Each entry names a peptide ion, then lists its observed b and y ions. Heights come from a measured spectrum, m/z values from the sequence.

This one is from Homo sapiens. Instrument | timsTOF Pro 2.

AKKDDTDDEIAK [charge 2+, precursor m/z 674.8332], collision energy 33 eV
331.234 ... 27 y3
443.261 ... 39 b4
558.288 ... 33 b5
575.304 ... 8 y5
659.336 ... 38 b6
690.330 ... 38 y6
774.363 ... 38 b7
791.378 ... 35 y7
889.390 ... 9 b8
906.405 ... 9 y8
1021.432 ... 100 y9
1131.516 ... 10 b10
1149.527 ... 36 y10
1202.554 ... 26 b11

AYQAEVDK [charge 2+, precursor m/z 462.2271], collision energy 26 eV
235.108 ... 9 b2
262.140 ... 17 y2
361.208 ... 14 y3
363.166 ... 10 b3
434.203 ... 5 b4
490.251 ... 9 y4
561.288 ... 50 y5
563.246 ... 2 b5
662.314 ... 4 b6
689.346 ... 100 y6
777.341 ... 4 b7
852.410 ... 15 y7

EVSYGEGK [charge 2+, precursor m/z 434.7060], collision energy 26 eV
316.150 ... 20 b3
390.198 ... 49 y4
553.262 ... 21 y5
640.294 ... 100 y6
739.362 ... 29 y7

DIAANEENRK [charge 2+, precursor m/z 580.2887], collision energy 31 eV
229.118 ... 18 b2
300.155 ... 41 b3
303.214 ... 10 y2
371.193 ... 18 b4
417.257 ... 22 y3
485.235 ... 3 b5
546.299 ... 38 y4
614.278 ... 10 b6
675.342 ... 35 y5
743.321 ... 10 b7
789.385 ... 84 y6
860.422 ... 100 y7
931.459 ... 83 y8
1013.465 ... 11 b9

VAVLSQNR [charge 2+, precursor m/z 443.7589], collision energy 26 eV
270.181 ... 8 b3
289.162 ... 5 y2
383.265 ... 3 b4
417.220 ... 4 y3
470.297 ... 1 b5
504.252 ... 73 y4
598.356 ... 1 b6
617.337 ... 100 y5
712.399 ... 2 b7
716.405 ... 66 y6
787.442 ... 46 y7

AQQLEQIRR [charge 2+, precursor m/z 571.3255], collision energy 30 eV
328.162 ... 99 b3
331.220 ... 84 y2
441.246 ... 27 b4
444.304 ... 79 y3
570.288 ... 84 b5
572.363 ... 38 y4
698.347 ... 86 b6
701.405 ... 68 y5
811.431 ... 49 b7
814.489 ... 100 y6
942.548 ... 31 y7
967.532 ... 93 b8

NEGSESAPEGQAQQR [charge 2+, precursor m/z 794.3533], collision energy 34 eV
301.114 ... 6 b3
303.178 ... 38 y2
388.146 ... 43 b4
431.236 ... 10 y3
502.273 ... 23 y4
517.189 ... 12 b5
604.221 ... 25 b6
630.332 ... 5 y5
675.258 ... 33 b7
687.353 ... 62 y6
816.396 ... 25 y7
901.353 ... 26 b9
913.449 ... 100 y8
958.375 ... 54 b10
984.486 ... 37 y9
1071.518 ... 30 y10
1086.433 ... 23 b11
1157.471 ... 24 b12
1200.560 ... 34 y11
1285.529 ... 11 b13
1287.592 ... 26 y12
1344.614 ... 10 y13
1413.588 ... 5 b14

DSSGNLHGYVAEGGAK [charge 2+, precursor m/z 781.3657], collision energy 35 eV
332.193 ... 81 y4
461.235 ... 85 y5
574.247 ... 46 b6
711.306 ... 89 b7
794.404 ... 66 y8
851.426 ... 65 y9
988.485 ... 100 y10
1101.496 ... 39 b11